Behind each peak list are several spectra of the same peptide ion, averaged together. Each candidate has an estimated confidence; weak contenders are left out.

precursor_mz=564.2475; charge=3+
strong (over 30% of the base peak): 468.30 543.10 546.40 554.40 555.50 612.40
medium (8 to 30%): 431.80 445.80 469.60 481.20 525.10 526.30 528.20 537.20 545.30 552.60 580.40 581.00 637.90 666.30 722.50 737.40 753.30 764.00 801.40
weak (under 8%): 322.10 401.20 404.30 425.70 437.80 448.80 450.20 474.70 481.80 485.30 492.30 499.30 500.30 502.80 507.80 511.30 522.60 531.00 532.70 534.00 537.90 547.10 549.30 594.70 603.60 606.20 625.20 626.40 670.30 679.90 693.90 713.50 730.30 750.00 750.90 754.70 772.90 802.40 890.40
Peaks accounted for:
- 468.30: y4
- 730.30: y6
- 801.40: y7
- 469.60: y8^2
- 637.90: y11^2
- 554.40: b5
- 625.20: b6
- 753.30: b7
- 890.40: b8
- 445.80: b8^2
- 481.20: b9^2
- 612.40: b11^2
- 722.50: b13^2
- 537.20: b5-NH3
- 764.00: b14-H2O^2
- 526.30: a5
- 802.40: y7 13C
Rank 1: Q(-17.03)GTFHAQHAM(+15.99)DYGTK (confidence 99%)
PTMs: cyclisation to pyroglutamate on Q1 and oxidation on M10
Molecular formula: C73H103N21O24S
Calculated monoisotopic mass: 1689.7206 Da
Matched intensity: 42%
Cleavages seen: 8 of 14
Stretches of unproven order: Q1-F4, M10-D11, Y12-G13, T14-K15

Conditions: Organism of origin: Schizosaccharomyces pombe. Precursors were fragmented using CID. Expect fragment mass errors of up to 0.5 m/z.